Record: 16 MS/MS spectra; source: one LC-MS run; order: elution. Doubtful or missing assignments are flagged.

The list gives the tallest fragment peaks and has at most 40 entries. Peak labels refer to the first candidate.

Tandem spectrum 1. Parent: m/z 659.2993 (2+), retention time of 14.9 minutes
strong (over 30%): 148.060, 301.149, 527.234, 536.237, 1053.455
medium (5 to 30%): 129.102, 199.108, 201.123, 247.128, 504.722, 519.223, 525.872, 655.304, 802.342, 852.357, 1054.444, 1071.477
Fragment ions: no assignments
Top candidate: unidentified

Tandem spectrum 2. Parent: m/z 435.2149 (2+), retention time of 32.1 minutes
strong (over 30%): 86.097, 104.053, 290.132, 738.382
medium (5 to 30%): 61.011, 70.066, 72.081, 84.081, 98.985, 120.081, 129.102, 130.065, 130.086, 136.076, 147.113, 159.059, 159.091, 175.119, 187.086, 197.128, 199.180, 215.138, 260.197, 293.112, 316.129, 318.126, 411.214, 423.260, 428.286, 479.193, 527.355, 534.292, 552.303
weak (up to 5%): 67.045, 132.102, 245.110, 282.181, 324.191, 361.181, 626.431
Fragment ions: no assignments
Top candidate: unknown

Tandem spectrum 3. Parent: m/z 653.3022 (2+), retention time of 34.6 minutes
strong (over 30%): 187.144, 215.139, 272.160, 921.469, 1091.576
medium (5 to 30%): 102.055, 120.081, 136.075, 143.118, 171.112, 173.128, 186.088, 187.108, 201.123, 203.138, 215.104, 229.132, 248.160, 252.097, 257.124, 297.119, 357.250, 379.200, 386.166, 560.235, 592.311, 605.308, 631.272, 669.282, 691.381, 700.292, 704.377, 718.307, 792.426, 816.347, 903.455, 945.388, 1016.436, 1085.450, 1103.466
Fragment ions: imm. E 102.055; a2 187.108; b2 215.104; y5 605.308; y6 704.377
Top candidate: DVEEEVGMLER [65%]

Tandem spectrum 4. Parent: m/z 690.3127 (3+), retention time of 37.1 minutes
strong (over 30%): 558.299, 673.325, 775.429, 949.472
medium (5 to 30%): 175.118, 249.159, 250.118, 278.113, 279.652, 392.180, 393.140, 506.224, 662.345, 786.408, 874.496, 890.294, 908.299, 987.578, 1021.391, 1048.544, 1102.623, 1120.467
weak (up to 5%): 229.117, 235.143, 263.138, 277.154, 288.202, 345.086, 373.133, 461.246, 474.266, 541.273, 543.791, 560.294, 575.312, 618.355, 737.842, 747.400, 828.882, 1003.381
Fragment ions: no assignments
Top candidate: no peptide assigned

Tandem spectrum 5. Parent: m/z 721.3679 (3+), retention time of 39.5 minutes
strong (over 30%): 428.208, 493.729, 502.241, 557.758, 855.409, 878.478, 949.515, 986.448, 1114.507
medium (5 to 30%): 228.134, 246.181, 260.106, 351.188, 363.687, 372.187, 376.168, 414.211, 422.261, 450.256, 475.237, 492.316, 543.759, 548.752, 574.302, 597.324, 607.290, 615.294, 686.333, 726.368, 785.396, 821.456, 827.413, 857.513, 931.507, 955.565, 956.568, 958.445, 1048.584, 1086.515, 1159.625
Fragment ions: no assignments
Top candidate: no confident match

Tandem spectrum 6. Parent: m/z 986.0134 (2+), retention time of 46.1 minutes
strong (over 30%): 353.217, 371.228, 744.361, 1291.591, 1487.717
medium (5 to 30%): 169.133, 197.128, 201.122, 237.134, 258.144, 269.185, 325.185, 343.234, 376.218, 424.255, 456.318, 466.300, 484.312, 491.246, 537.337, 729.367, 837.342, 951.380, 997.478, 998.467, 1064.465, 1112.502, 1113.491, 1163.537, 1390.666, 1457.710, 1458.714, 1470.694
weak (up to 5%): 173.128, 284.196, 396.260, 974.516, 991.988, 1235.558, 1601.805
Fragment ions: no assignments
Top candidate: not identified

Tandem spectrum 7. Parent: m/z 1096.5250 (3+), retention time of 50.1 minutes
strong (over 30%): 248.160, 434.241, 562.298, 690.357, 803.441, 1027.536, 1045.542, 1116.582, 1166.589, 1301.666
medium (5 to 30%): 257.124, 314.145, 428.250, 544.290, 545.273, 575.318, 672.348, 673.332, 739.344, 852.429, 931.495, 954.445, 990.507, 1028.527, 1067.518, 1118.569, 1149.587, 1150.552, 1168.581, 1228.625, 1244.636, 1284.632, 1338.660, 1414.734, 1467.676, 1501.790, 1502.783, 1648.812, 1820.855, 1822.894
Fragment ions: no assignments
Top candidate: unknown
Some peaks fit a peptide that may have been co-isolated: VLSGAFGGYTNVGDENGFSLGQANQIQQWTK/3 at m/z 1096.20, with y2 248.160; b5 428.250; y3 434.241; y4 562.298; b6 575.318; y5 690.357; y6 803.441; b9 852.429; y7 931.495; y8 1045.542; b11 1067.518; y9 1116.582; b12 1166.589; y10 1244.636; y11 1301.666; y12 1414.734; b15 1467.676

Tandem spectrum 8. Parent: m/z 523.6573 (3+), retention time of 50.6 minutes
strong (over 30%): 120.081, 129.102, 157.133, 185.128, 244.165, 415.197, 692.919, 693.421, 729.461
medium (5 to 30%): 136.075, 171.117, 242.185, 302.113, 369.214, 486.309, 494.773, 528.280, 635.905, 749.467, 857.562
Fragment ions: imm. F 120.081; y1-H2O 129.102; a2 157.133; b2 185.128; LK internal 242.185; y2 244.165; DW internal 302.113; LDW internal 415.197; LKPF internal 486.309; LDWL internal 528.280; y11²⁺ 692.919; y11²⁺ iso1 693.421; y6 729.461; y12²⁺ 749.467; y7 857.562
Top candidate: ALDWLLKPFLKPK [90%]

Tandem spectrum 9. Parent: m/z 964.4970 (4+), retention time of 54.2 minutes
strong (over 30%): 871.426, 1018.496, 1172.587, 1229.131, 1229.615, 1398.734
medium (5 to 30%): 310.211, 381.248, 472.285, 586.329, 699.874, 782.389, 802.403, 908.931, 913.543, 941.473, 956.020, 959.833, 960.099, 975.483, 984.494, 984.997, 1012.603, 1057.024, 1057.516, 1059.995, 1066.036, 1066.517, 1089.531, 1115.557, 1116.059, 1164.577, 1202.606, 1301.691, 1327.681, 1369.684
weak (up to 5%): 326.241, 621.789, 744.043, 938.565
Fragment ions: no assignments
Top candidate: unassigned

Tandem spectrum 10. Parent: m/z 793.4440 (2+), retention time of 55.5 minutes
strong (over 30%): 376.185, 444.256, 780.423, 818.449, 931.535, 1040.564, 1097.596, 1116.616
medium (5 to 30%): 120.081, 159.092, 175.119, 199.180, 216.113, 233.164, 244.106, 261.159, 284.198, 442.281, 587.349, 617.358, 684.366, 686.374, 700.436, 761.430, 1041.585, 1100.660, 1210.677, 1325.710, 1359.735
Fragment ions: no assignments
Top candidate: unassigned
Some peaks fit a peptide that may have been co-isolated: LFDLGPNEIGELIR/2 at m/z 793.44, with y1 175.119; b2 261.159; b3 376.185; y5 587.349; y6 700.436; y10 1097.596; y11 1210.677; y12 1325.710

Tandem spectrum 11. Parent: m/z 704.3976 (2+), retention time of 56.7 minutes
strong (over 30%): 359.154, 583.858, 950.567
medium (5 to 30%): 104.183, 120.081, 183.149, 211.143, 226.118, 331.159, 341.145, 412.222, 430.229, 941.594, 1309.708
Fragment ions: imm. F 120.081; PI-CO internal 183.149; PI internal 211.143; b3-H2O 226.118; a4 331.159; b4-H2O 341.145; b4 359.154; y8 950.567
Top candidate: VGSDVPIIFSFVK [60%]

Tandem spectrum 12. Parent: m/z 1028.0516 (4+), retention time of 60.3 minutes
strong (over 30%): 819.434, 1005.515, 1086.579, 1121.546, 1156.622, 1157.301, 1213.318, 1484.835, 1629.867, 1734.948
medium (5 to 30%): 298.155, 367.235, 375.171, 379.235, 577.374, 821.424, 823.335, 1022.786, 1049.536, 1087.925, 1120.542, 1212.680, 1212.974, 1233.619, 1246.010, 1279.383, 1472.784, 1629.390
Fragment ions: no assignments
Top candidate: unassigned

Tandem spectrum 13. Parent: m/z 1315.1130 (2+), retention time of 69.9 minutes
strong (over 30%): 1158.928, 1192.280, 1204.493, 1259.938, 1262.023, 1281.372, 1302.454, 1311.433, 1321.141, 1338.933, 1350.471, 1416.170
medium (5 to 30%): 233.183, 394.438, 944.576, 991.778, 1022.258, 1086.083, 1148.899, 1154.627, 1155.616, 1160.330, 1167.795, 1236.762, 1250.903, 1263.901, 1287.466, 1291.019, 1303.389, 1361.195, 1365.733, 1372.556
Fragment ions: no assignments
Top candidate: no peptide assigned

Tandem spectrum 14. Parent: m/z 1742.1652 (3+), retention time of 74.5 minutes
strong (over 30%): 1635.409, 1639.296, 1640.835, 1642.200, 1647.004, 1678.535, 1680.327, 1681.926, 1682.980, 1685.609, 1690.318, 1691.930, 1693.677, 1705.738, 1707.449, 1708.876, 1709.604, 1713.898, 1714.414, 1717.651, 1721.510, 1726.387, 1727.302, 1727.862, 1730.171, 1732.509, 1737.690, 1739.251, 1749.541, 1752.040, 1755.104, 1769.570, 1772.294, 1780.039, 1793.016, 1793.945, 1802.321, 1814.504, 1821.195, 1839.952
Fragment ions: no assignments
Top candidate: unidentified

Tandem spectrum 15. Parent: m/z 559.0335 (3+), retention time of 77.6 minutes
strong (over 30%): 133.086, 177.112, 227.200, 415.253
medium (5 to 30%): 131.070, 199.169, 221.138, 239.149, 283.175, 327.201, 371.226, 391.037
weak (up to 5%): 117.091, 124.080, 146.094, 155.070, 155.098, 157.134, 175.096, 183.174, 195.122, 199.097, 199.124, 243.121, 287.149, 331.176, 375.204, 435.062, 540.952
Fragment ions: no assignments
Top candidate: no reliable match

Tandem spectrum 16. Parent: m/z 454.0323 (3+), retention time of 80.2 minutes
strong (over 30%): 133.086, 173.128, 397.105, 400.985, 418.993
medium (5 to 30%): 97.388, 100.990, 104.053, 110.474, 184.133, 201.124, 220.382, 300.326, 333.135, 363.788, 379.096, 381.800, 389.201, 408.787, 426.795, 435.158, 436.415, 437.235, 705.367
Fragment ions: no assignments
Top candidate: none found

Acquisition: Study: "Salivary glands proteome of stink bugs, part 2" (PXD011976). This one is from Nezara viridula. Salivary gland proteomes of two phytophagous stink bugs, the invasive brown marmorated stink bug and the native southern green stink bug, were characterised by LC-MS/MS to compare salivary protein functions relevant to plant-insect interactions. This part of the dataset holds the southern green stink bug sample. Sample details: material: salivary glands; sex and stage: mature female; extract: soluble protein extract, trypsin digest. The proteins underwent trypsin digestion. Instrument used: Q Exactive Plus.